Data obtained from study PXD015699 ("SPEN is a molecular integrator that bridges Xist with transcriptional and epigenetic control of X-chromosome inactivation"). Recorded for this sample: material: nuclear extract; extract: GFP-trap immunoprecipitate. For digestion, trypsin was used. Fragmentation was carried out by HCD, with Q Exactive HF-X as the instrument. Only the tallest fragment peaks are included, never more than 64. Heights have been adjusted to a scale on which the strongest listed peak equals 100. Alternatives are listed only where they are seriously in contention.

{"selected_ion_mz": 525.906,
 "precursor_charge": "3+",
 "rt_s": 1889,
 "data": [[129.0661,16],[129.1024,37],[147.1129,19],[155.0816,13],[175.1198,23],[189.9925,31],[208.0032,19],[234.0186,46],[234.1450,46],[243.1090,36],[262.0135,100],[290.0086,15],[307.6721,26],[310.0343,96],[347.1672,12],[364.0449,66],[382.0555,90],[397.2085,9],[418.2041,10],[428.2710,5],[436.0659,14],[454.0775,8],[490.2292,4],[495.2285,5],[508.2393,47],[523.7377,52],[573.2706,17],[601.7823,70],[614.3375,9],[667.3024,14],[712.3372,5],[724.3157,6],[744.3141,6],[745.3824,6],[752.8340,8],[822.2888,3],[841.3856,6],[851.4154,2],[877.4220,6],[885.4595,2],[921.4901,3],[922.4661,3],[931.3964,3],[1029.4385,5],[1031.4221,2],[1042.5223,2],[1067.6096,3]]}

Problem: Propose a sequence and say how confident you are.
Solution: AGNMGVGMEDGERPR 99%

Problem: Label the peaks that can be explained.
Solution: b2 (129.0661), y1 (175.1198), b3 (243.1090), y5^2 (307.6721), y3 (428.2710), y8^2 (495.2285), y9^2 (523.7377), y10^2 (573.2706), y11^2 (601.7823), y5 (614.3375), y12^2 (667.3024), y6-17 (712.3372), y14^2 (752.8340), y7-17 (841.3856), y9-17 (1029.4385)